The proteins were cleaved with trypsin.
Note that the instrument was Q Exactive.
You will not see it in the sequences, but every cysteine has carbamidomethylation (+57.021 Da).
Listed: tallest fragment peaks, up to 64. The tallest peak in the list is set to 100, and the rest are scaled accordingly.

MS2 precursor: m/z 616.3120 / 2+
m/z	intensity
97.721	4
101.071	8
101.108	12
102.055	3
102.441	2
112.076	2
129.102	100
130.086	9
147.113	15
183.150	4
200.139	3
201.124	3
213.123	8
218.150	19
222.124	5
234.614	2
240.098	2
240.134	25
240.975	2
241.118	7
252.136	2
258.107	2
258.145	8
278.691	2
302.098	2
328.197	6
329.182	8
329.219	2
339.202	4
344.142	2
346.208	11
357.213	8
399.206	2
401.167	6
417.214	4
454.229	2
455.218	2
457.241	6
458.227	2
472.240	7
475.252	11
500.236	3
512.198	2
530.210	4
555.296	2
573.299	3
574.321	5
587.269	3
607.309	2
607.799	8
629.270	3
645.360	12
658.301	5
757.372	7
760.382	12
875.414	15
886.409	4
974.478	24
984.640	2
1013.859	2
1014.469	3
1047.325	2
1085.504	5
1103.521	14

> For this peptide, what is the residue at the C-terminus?
Lysine, written K.

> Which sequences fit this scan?
KEVDDAVEQAK (0.99)

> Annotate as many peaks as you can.
147.113 [y1], 218.150 [y2], 346.208 [y3], 475.252 [y4], 574.321 [y5], 645.360 [y6], 760.382 [y7], 875.414 [y8], 974.478 [y9], 1103.521 [y10], 258.145 [b2], 357.213 [b3], 472.240 [b4], 587.269 [b5], 658.301 [b6], 757.372 [b7], 886.409 [b8], 1014.469 [b9], 1085.504 [b10], 129.102 [y1-H2O], 130.086 [y1-NH3], 200.139 [y2-H2O], 201.124 [y2-NH3], 328.197 [y3-H2O], 329.182 [y3-NH3], 457.241 [y4-H2O], 458.227 [y4-NH3], 240.134 [b2-H2O], 241.118 [b2-NH3], 339.202 [b3-H2O], 454.229 [b4-H2O], 455.218 [b4-NH3], 101.108 [a1], 329.219 [a3], 607.309 [p-H2O++], 607.799 [p-NH3++], 240.098 [internal EQ-H2O], 258.107 [internal EQ], 302.098 [internal DDA], 401.167 [internal VDDA], 101.071 [Q immonium], 102.055 [E immonium]

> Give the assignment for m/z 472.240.
You are looking at b4 at m/z 472.240, which corresponds to the first 4 residues (KEVD), charge 1+.

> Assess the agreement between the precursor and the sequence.
Expected m/z 616.3119; deviation +0.2 ppm.

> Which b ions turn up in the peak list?
b2, b3, b4, b5, b6, b7, b8, b9 and b10.

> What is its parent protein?
Pyruvate dehydrogenase E1 component subunit alpha (CHLRE_07g337650v5, A0A2K3DKC3), residues 344 to 354.